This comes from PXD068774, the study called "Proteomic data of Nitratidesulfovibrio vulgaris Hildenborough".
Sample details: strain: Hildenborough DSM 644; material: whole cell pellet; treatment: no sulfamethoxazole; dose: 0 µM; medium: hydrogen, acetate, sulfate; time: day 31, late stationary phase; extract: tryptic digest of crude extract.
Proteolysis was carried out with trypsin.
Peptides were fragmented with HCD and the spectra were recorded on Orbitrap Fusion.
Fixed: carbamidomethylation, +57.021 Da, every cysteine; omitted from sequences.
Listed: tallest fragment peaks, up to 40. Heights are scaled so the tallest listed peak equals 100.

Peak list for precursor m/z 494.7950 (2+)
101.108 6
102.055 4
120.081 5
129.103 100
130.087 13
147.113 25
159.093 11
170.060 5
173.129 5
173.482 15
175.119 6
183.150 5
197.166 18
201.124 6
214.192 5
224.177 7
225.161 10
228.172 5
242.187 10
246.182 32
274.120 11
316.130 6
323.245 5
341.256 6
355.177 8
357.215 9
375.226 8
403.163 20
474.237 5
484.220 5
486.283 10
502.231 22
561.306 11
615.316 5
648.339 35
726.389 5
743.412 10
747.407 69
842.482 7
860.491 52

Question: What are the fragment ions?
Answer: 101.108: a1; 102.055: imm. E; 129.103: y1-H2O; 130.087: y1-NH3; 147.113: y1; 159.093: imm. W; 214.192: a2; 224.177: b2-H2O; 225.161: b2-NH3; 228.172: y2-H2O; 242.187: b2; 246.182: y2; 274.120: SW internal; 316.130: WE internal; 323.245: b3-H2O; 341.256: b3; 357.215: y3-H2O; 375.226: y3; 403.163: SWE internal; 486.283: parent-NH3^2; 502.231: VSWE internal; 561.306: y4; 648.339: y5; 726.389: b6-NH3; 743.412: b6; 747.407: y6; 842.482: b7; 860.491: y7

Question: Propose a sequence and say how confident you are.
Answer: KLVSWEVK, almost certain

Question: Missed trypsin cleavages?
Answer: 1, after K1.